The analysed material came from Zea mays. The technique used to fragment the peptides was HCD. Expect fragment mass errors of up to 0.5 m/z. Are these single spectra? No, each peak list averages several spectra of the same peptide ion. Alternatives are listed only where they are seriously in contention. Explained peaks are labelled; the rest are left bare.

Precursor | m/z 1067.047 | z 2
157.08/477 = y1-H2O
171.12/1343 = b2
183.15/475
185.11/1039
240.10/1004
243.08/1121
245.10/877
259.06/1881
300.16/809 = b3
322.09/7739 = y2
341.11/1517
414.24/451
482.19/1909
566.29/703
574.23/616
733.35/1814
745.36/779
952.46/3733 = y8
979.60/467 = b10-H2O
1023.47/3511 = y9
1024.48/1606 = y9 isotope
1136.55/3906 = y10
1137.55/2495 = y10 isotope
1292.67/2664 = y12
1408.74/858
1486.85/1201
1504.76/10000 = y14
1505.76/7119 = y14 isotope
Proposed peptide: GLEESLPN[Deamidated]GVLAGYPVVDFR [0.90]
Molecular formula: C97H149N23O31 | Monoisotopic mass: 2132.0790 Da | Bond coverage: 8 of 19 | Stretches of unproven order: G1-L2, E4-L6, P7-N8, G9-V10, G13-D18, F19-R20